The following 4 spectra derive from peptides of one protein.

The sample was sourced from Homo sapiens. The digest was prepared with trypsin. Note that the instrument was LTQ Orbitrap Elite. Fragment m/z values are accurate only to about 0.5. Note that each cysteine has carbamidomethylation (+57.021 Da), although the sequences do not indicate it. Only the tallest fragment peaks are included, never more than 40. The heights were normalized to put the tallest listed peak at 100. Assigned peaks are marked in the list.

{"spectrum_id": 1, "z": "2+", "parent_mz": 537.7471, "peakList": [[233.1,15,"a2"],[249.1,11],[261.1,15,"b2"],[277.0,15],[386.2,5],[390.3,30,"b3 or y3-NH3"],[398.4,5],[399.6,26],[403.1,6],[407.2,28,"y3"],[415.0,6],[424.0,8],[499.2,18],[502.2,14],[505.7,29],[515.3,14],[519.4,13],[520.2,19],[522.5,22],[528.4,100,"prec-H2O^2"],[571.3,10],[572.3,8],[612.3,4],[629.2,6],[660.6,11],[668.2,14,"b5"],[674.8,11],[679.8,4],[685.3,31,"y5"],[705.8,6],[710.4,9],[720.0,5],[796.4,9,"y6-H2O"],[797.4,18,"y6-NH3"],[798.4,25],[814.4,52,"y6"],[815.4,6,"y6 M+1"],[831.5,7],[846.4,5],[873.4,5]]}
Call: M(+15.99)IEYDPER(+6.02) (99%)

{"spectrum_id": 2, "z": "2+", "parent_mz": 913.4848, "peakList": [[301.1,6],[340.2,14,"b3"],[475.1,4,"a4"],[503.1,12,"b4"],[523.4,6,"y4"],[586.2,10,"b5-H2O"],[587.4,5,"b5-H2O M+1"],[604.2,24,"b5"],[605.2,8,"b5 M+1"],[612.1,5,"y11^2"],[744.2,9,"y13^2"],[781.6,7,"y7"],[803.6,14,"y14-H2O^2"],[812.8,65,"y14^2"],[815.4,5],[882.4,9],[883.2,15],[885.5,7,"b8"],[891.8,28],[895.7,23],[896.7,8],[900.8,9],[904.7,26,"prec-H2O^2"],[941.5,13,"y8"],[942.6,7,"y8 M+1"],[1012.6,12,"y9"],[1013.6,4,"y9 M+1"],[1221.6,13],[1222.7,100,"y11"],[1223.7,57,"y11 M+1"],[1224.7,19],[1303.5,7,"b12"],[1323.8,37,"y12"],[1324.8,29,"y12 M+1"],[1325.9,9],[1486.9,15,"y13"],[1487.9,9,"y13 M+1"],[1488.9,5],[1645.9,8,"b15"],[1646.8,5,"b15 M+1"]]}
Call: TTHYTPLACGSNPLK(+4.03)R(+6.02) (99%)

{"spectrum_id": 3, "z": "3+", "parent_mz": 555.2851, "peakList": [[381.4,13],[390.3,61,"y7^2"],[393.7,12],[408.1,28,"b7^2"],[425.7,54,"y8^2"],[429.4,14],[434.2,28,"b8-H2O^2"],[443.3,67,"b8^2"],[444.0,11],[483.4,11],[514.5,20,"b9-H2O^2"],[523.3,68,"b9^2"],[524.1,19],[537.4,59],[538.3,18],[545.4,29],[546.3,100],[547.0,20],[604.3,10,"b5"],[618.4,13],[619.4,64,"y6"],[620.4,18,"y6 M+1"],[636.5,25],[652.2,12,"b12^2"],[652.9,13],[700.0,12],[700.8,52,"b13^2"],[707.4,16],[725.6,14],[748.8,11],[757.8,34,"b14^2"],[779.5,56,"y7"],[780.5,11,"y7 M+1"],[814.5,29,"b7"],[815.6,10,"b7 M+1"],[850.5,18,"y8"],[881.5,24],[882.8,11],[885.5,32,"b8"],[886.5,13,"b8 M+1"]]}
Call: TTHYTPLACGSNPLK(+4.03) (99%)

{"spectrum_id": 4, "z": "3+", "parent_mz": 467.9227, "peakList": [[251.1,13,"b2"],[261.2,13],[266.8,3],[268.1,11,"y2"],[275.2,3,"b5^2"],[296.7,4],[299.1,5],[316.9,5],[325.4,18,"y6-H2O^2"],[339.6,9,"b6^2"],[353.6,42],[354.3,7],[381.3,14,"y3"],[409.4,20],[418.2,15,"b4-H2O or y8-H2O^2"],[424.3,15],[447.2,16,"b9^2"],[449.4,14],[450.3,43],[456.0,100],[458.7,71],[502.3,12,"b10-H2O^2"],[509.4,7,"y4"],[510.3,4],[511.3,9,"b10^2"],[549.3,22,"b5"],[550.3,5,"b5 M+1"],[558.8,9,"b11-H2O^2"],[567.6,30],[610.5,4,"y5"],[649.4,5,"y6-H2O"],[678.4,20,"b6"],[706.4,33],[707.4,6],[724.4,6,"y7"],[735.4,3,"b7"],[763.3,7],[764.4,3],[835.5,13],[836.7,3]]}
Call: LHNAIEGGTQLSR(+6.02) (99%)

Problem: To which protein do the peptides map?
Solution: H/ACA ribonucleoprotein complex subunit DKC1 (DKC1, O60832).

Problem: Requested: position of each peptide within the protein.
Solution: TTHYTPLACGSNPLK (66-80), TTHYTPLACGSNPLKR (66-81), LHNAIEGGTQLSR (159-171), MIEYDPER (204-211).

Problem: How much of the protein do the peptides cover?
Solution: The protein has 514 residues and they cover 37 of them (7%).